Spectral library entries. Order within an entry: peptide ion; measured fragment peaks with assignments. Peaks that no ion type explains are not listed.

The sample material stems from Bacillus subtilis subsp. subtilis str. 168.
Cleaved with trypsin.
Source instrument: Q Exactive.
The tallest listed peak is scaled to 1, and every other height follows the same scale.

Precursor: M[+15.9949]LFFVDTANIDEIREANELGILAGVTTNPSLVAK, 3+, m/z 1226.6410
120.081	0.23 "F immonium"
129.103	0.03 "y1-H2O"
147.113	0.07 "y1"
197.129	0.09 "b2-CH4SO"
218.150	0.18 "y2"
233.132	0.50 "a2"
242.151	0.10 "int. LAG"
261.127	0.69 "b2"
295.145	0.08 "int. FF"
317.219	0.07 "y3"
344.197	0.17 "b3-CH4SO"
397.244	0.04 "int. PSLV"
408.194	1.00 "b3"
430.299	0.04 "y4"
555.263	0.15 "b4"
614.393	0.30 "y6"
654.333	0.09 "b5"
728.426	0.06 "y7"
829.484	0.07 "y8"
930.527	0.28 "y9"
1029.593	0.07 "y10"
1055.490	0.04 "b9"
1086.615	0.51 "y11"
1157.653	0.37 "y12"
1270.731	0.32 "y13"
1440.827	0.04 "y15"
How sure: confident, 99%

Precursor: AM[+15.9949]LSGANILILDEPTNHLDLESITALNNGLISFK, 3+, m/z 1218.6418
129.102	0.07 "y1-H2O"
130.086	0.05 "y1-NH3"
147.113	0.11 "y1"
155.082	0.10 "b2-CH4SO"
201.124	0.08 "int. LS"
219.080	1.00 "b2"
227.176	0.05 "int. IL"
228.134	0.05 "int. NI"
233.132	0.04 "int. M[+15.9949]L-CO"
261.127	0.05 "int. M[+15.9949]L"
268.165	0.05 "b3-CH4SO"
294.182	0.11 "y2"
330.141	0.05 "int. SGAN"
332.164	0.26 "b3"
341.219	0.06 "int. NIL"
356.196	0.05 "int. GANI"
381.214	0.44 "y3"
419.195	0.14 "b4"
454.302	0.04 "int. NILI"
476.217	0.06 "b5"
483.257	0.14 "b6-CH4SO"
494.300	0.23 "y4"
519.261	0.09 "a6"
547.255	0.11 "b6"
597.297	0.04 "b7-CH4SO"
607.380	0.04 "y5"
644.274	0.14 "b7-NH3"
661.299	0.14 "b7"
664.406	0.14 "y6"
710.383	0.12 "b8-CH4SO"
746.390	0.07 "a8"
757.356	0.15 "b8-NH3"
774.382	0.29 "b8"
778.446	0.09 "y7"
823.471	0.07 "b9-CH4SO"
870.446	0.11 "b9-NH3"
875.465	0.06 "y8-NH3"
887.467	0.14 "b9"
892.489	0.30 "y8"
1000.551	0.09 "b10"
1005.575	0.19 "y9"
1076.609	0.22 "y10"
1177.658	0.43 "y11"
1290.749	0.05 "y12"
1377.778	0.27 "y13"
1506.812	0.10 "y14"
1734.933	0.18 "y16"
1848.021	0.09 "y17"
1985.071	0.05 "y18"
2279.207	0.10 "y21-H2O"
2297.209	0.29 "y21"
2408.244	0.28 "y22-H2O"
2426.259	0.26 "y22"
2523.285	0.11 "y23-H2O"
2541.289	0.27 "y23"
2636.350	0.09 "y24-H2O"
2654.372	0.68 "y24"
2767.446	0.29 "y25"
2862.520	0.09 "y26-H2O"
2880.535	0.61 "y26"
2993.618	0.10 "y27"
3107.666	0.15 "y28"
3178.686	0.06 "y29"
3235.729	0.15 "y30"
3322.758	0.17 "y31"
3435.843	0.13 "y32"
How sure: confident, 99%